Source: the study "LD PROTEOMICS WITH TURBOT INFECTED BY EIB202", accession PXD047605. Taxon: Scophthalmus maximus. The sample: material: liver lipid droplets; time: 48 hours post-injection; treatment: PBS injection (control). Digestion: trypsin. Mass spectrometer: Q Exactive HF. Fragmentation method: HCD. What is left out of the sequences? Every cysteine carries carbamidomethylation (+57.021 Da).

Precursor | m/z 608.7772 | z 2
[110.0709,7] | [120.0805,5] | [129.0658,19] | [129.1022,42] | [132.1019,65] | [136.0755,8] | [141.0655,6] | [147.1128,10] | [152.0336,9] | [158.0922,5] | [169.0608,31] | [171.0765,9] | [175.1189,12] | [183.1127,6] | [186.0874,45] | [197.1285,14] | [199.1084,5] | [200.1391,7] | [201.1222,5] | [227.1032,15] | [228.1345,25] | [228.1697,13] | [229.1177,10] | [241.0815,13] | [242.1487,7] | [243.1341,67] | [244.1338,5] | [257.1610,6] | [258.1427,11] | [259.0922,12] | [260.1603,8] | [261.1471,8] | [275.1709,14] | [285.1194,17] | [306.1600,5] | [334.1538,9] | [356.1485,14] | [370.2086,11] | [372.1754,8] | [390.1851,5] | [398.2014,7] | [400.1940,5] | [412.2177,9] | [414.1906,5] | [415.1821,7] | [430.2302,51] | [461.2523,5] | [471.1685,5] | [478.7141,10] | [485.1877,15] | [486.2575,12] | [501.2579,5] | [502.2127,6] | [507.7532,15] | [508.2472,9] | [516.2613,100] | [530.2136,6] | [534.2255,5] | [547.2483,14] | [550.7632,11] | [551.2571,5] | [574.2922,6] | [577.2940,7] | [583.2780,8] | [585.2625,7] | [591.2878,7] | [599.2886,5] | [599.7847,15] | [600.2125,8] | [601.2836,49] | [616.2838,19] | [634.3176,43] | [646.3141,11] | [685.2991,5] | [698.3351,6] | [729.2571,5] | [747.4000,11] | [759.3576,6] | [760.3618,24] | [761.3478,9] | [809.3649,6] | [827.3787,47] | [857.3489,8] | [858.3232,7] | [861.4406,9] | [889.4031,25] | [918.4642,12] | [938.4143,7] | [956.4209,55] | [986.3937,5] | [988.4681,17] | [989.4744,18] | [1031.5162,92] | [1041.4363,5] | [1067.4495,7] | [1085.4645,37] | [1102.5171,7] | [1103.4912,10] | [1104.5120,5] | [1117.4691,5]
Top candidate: VKEEDPEEEL
Confidence in the match: 0.90
Precursor mass error: -8.9 ppm
Explained intensity: 31%
Cleavages seen: 7 of 9
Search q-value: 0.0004
Ions assigned: 132.1019 (y1), 228.1697 (b2), 243.1341 (y2-18), 261.1471 (y2), 372.1754 (y3-18), 390.1851 (y3), 414.1906 (b7^2), 471.1685 (EEDP internal), 478.7141 (b8^2), 485.1877 (PEEE internal), 486.2575 (b4), 502.2127 (KEED internal), 534.2255 (b9-18^2), 583.2780 (b5-18), 599.7847 (parent-18^2), 601.2836 (b5), 616.2838 (y5), 698.3351 (b6), 809.3649 (b7-18), 827.3787 (b7), 938.4143 (b8-18), 956.4209 (b8), 1067.4495 (b9-18), 1085.4645 (b9)